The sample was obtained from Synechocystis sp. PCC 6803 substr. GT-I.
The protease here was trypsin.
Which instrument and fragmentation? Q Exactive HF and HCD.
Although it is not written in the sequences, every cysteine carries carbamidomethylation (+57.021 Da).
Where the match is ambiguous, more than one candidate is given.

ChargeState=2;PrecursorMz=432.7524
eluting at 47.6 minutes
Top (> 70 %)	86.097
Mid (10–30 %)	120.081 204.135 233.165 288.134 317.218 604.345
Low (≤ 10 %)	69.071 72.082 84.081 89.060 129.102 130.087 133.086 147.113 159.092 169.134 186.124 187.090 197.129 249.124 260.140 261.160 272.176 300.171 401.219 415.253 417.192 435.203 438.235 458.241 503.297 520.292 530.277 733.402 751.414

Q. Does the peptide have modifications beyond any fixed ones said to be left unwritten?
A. No modification to report.

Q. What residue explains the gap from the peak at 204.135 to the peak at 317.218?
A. Between the peaks lies a gap of 113.083, matching leucine or isoleucine (L/I), for which the residue mass is 113.084.

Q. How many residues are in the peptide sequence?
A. Residue count: 7.

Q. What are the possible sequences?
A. IFTWLGK
How sure: 99%

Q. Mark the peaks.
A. 84.081 imm K-NH3, 86.097 imm L/I, 120.081 imm F, 129.102 y1-H2O, 130.087 y1-NH3, 147.113 y1, 159.092 imm W, 186.124 y2-H2O, 204.135 y2, 233.165 a2, 249.124 internal-FT, 260.140 internal-TW-CO, 261.160 b2, 272.176 internal-WL-CO, 288.134 internal-TW, 300.171 internal-WL, 317.218 y3, 401.219 internal-TWL, 417.192 internal-FTW-H2O, 435.203 internal-FTW, 458.241 internal-TWLG, 503.297 y4, 530.277 b4-H2O, 604.345 y5, 733.402 y6-H2O, 751.414 y6

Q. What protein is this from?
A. Slr1944 protein (slr1944, P74506), residues 174 to 180.

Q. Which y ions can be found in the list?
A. y1, y2, y3, y4, y5 and y6.